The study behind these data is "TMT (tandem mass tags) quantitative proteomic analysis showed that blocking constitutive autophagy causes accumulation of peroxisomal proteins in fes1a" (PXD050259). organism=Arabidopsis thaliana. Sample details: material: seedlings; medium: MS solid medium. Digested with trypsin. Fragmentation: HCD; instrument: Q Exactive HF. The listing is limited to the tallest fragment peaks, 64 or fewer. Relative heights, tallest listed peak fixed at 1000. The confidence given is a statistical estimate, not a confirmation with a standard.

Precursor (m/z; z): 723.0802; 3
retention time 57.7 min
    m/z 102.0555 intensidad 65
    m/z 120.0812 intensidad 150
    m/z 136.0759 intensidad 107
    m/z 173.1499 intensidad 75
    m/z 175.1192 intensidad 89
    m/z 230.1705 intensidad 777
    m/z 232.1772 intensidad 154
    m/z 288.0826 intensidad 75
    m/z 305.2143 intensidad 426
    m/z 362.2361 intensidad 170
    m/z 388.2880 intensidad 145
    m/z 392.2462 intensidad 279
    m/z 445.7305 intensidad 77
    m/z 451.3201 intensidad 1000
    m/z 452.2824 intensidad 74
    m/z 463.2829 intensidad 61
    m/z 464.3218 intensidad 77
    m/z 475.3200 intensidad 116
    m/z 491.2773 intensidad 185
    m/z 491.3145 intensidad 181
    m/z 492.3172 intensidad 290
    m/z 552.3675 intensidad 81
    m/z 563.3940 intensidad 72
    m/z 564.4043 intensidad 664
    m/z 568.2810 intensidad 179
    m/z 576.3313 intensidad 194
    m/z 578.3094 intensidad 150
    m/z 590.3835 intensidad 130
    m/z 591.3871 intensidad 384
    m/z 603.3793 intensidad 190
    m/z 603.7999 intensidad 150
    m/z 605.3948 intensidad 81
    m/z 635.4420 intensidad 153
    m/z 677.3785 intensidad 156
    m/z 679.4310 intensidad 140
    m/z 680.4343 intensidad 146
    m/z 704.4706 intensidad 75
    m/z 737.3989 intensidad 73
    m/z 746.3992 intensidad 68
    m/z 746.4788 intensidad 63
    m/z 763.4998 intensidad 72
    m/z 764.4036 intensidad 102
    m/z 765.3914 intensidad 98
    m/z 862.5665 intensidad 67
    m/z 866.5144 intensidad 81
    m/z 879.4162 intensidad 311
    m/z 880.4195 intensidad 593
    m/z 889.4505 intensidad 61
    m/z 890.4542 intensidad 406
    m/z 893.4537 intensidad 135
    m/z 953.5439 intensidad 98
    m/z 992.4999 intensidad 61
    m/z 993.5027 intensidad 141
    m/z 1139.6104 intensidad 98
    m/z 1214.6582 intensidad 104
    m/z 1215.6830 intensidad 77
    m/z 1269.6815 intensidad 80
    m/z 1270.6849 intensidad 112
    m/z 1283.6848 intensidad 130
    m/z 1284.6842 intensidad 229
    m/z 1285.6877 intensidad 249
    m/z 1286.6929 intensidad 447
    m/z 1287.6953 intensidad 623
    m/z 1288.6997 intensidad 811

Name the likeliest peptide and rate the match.
[TMTpro]-DGVTSENQAVVQAIK[TMTpro] 0.99

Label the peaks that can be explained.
{"Imm-E": 102.06, "intact tag": 305.21, "a(1)+": 392.25, "y(1)+": 451.32, "y(2)+": 564.40, "b(3)+": 576.33, "y(3)+": 635.44, "b(4)+": 677.38, "b(5)-H2O+": 746.40, "y(4)-NH3+": 746.48, "y(4)+": 763.50, "b(5)+": 764.40, "y(5)+": 862.57, "b(6)+": 893.45}
Likely also present: [TMTpro]-GESWDLK[TMTpro]/2 at m/z 721.91, with b(2)+ 491.28, b(3)+ 578.31, y(3)+ 679.43, b(5)+ 879.42, b(6)+ 992.50